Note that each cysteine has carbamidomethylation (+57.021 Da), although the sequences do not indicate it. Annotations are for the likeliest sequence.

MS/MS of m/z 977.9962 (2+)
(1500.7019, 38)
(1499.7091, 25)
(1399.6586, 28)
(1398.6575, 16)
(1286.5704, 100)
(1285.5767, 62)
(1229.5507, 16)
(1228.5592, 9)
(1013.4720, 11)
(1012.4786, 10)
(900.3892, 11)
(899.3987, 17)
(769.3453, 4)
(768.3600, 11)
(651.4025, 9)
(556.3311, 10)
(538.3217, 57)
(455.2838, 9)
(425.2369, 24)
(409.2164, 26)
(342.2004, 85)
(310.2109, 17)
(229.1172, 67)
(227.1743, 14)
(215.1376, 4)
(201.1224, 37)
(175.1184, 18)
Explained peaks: {"y1": 175.1184, "y3": 409.2164, "y8": 900.3892, "y9": 1013.4720, "y11": 1229.5507, "y12": 1286.5704, "y13": 1399.6586, "y14": 1500.7019, "b2": 229.1172, "b3": 342.2004, "b4": 455.2838, "b5": 556.3311, "b5-H2O": 538.3217, "b6-H2O": 651.4025, "a2": 201.1224, "internal LT": 215.1376, "internal IL": 227.1743}
Peptide call: DILLTIGSEIM(ox)ASAN(deam)SFR
How sure: highly likely, 85%
Alternatives: anything else (less likely, 15%)
Formula: C84H139N21O30S; Calculated monoisotopic mass: 1953.9717 Da; Share of listed intensity explained: 74%; Backbone bonds with an ion: 10 of 17; Precursor neutral mass: 1953.978 Da

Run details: Conditions of this sample: organism: Homo sapiens; material: dental calculus (ancient). Proteins were digested with trypsin. Acquired on Q Exactive HF.